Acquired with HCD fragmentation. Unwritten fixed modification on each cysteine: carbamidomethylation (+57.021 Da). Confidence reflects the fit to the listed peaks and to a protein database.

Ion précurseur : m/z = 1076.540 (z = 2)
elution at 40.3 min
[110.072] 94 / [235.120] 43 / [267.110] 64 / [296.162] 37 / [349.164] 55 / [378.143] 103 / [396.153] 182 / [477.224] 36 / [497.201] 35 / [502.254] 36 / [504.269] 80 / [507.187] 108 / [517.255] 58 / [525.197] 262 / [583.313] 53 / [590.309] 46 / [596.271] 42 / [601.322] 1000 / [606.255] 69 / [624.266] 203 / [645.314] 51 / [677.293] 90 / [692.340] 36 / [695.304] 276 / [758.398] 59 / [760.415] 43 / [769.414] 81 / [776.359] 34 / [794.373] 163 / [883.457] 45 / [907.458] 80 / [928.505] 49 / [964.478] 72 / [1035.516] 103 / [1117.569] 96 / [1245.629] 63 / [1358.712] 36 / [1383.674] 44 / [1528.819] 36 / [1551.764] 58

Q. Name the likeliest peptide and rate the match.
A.
* EEHEVAVLGAPHNPAPPTSTV (confidence 99%)

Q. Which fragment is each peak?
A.
- 110.072: Imm-H
- 235.120: int PH
- 267.110: int EH
- 296.162: int PPT
- 349.164: int PHN
- 378.143: b3-H2O+
- 396.153: b3+
- 497.201: a4+
- 502.254: y10-NH3++
- 504.269: y5+
- 507.187: b4-H2O+
- 517.255: int PHNPA
- 525.197: b4+
- 583.313: y6-H2O+
- 596.271: a5+
- 601.322: y6+
- 606.255: b5-H2O+
- 624.266: b5+
- 677.293: b6-H2O+
- 692.340: b13++
- 695.304: b6+
- 769.414: y8+
- 776.359: b7-H2O+
- 794.373: b7+
- 883.457: y9+
- 907.458: b8+
- 964.478: b9+
- 1035.516: b10+
- 1117.569: y11+
- 1245.629: y13+
- 1358.712: y14+
- 1383.674: b13+
- 1528.819: y16+
- 1551.764: b15+

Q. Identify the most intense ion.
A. Ion y6+ is the peak at m/z 601.322: the last 6 residues (PPTSTV), charge 1+.

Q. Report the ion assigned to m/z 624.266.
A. m/z 624.266 is due to b5+, that is, the first 5 residues (EEHEV), charge 1+.

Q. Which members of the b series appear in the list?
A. b3, b4, b5, b6, b7, b8, b9, b10, b13 and b15.